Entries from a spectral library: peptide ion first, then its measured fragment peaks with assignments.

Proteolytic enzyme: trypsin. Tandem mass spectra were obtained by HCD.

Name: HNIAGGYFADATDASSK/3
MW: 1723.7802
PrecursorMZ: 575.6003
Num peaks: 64
147.113 13 y1+
155.092 10
159.076 9 internal-AS
175.118 7
187.071 8 internal-AD
191.118 11 internal-FA-CO
219.112 8 internal-FA
226.154 3
234.144 10 y2+
244.166 19
249.098 8
252.109 20 b2+
266.123 13
270.108 4 internal-DAT-H2O
288.119 5 internal-DAT
321.176 18 y3+
334.139 4 internal-FAD
338.182 4
347.181 7 b3-H2O+
365.193 12 b3+
374.202 4 y4-H2O+
392.213 25 y4+
403.141 3
436.231 10 b4+
458.312 3
474.181 4
486.214 4
507.239 21 y5+
520.246 4
522.278 4 a6+
527.213 3
529.349 8
532.264 3 b6-H2O+
550.272 59 b6+
550.354 3
558.303 14
595.275 3
599.313 16
600.249 7
608.285 30 y6+
642.434 7
661.318 8 y7-H2O+
679.323 36 y7+
685.339 37 a7+
695.328 4 b7-H2O+
696.315 14 b7-NH3+
698.381 10
713.334 100 b7+
769.420 4
770.490 14
776.342 10 y8-H2O+
794.350 57 y8+
816.388 3
832.413 10 a8+
847.383 8 y9-H2O+
860.397 19 b8+
865.386 39 y9+
885.517 34
903.444 3
954.412 3
996.540 3
1012.456 9 y10+
1013.581 27
1046.477 4 b10+
Certainty: 99%

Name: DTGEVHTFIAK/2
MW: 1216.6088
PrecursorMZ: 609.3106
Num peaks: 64
144.065 42
147.113 77 y1+
149.044 11
157.133 11 internal-IA-CO
169.097 12
171.077 11
175.118 13
185.128 23 internal-IA
187.071 18 internal-GE
187.108 93
189.087 52 a2+
195.076 12
199.070 36 b2-H2O+
201.122 12 y2-NH3+
215.102 19
217.081 39 b2+
218.149 76 y2+
225.042 22
230.113 96
239.094 39
239.114 13 internal-HT
256.092 49 b3-H2O+
274.102 11 b3+
278.113 13
299.061 20
331.237 12 y3+
349.700 11 y6-H2O++
355.069 75
386.186 11
403.145 22 b4+
445.253 11
478.302 21 y4+
501.272 17 y9++
501.772 18 y9++ isotope
502.762 16
551.802 34 y10++
559.271 22
578.781 11
579.352 39 y5+
620.313 12
645.368 17
648.305 11
651.330 15
671.306 12
716.405 100 y6+
740.325 39 b7+
749.351 69
763.365 21
772.368 12
815.482 22 y7+
822.377 12
823.371 19
827.364 51
862.434 22
869.382 41 b8-H2O+
887.383 42 b8+
891.353 46
910.418 18
922.382 45
926.432 54
937.412 20
990.429 53
1001.539 49 y9+
1228.432 18
Certainty: 99%

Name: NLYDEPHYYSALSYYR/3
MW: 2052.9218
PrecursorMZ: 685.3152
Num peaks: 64
141.102 7
147.112 9
155.118 14
166.061 8
175.091 11
175.119 9 y1+
183.113 20 internal-LS-H2O
185.165 17
200.139 100 a2+
201.123 6 internal-LS
203.084 11
207.125 13 internal-PH-CO
228.133 18 b2+
230.114 15
235.119 38 internal-PH
242.150 6
257.161 7
258.144 13
275.171 11
279.098 9 internal-YD
287.138 6
304.132 7
321.156 9 y2-NH3+
346.148 6
388.256 7
391.197 6 b3+
398.183 7 internal-PHY
414.179 7
432.193 7
479.190 8 internal-DEPH
496.726 6
501.246 6 y3+
551.320 8
588.277 31 y4+
614.258 8
642.254 9
661.812 17 y10++
662.313 23 y10++ isotope
666.804 9
698.393 8
701.360 16 y5+
710.337 35 y11++
765.858 13 y12-H2O++
766.352 14 y12-NH3++
769.423 6
772.400 15 y6+
777.312 10
805.317 9
826.445 49
832.375 15 y13++
855.388 9
859.430 38 y7+
913.898 17 y14++
914.404 31 y14++ isotope
939.526 31
975.449 7
992.449 8
1022.492 66 y8+
1050.565 6
1070.608 5
1168.618 7
1185.557 61 y9+
1322.608 15 y10+
1419.644 10
Certainty: 99%

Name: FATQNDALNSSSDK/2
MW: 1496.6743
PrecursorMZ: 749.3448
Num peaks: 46
147.112 18 y1+
175.120 7
191.118 38 a2+
212.102 7 internal-TQ-H2O
214.153 7
219.113 50 b2+
221.047 8
225.098 16
230.113 35 internal-TQ
242.376 6
287.135 18
294.182 12
341.103 9
344.118 9
345.273 9
349.175 9 y3+
351.203 45
354.178 9
375.791 10
414.197 11 internal-NDAL
430.213 9 b4-H2O+
432.203 55
456.221 38
457.242 14
464.288 48
501.228 16
519.234 14
523.235 19 y5+
543.862 9
551.188 9
592.353 9
600.301 33
608.301 13
621.359 14
637.277 63 y6+
639.283 10
684.316 35
740.338 14 precursor-H2O++
751.371 12
760.417 35
821.397 49 y8+
878.356 33
936.431 43 y9+
1050.470 100 y10+
1161.505 17 y11-NH3+
1178.516 17 y11+
Certainty: 99%